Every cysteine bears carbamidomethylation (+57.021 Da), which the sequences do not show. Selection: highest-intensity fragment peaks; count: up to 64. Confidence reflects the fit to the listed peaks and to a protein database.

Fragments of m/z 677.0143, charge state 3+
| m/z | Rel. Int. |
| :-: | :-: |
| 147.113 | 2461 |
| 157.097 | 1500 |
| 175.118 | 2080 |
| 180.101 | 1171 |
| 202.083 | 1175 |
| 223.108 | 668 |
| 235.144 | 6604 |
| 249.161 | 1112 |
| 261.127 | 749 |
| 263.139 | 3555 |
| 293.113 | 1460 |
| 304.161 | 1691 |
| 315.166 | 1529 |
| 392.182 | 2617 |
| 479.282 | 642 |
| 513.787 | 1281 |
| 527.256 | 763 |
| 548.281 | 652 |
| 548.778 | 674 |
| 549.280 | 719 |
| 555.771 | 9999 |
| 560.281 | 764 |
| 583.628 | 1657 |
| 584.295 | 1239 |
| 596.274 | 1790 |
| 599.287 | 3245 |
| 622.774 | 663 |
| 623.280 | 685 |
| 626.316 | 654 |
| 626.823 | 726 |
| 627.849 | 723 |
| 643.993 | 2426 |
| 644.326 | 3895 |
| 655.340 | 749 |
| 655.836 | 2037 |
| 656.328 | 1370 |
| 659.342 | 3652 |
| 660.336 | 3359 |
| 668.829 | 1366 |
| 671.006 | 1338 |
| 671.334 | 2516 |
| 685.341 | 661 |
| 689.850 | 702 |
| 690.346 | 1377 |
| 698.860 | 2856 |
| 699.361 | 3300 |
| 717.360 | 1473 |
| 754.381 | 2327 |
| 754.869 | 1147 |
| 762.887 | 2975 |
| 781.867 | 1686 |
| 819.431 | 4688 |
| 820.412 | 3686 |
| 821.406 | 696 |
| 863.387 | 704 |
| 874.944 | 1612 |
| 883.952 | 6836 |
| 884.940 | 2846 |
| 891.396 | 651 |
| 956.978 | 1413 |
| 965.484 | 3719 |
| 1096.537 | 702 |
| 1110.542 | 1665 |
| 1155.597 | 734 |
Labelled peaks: 147.113 (y1), 655.340 (y11^2), 698.860 (y12^2), 762.887 (y13^2), 819.431 (y14^2), 883.952 (y15^2), 965.484 (y16^2), 643.993 (y16^3), 263.139 (b2), 392.182 (b3), 685.341 (b11^2), 1155.597 (y10-NH3), 689.850 (y12-H2O^2), 690.346 (y12-NH3^2), 754.381 (y13-NH3^2), 874.944 (y15-H2O^2), 956.978 (y16-NH3^2), 1110.542 (b9-H2O), 555.771 (b9-H2O^2), 235.144 (a2), 671.006 (prec-H2O^3), 671.334 (prec-NH3^3), 293.113 (internal YE), 644.326 (y16^3+i), 699.361 (y12^2+i)
Best match: VYELQSHDRLQVYGGHK - 99%
Mods: none
Share of listed intensity explained: 57%
Species: Homo sapiens
Precursor neutral mass: 2028.021 Da

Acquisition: The sample originates from Homo sapiens. Experimental condition: strain: U2OS; treatment: untreated; time: 0 h; extract: His10-SUMO-2 conjugate purification (denaturing). Protein digestion was performed with trypsin. Fragmentation was carried out by HCD.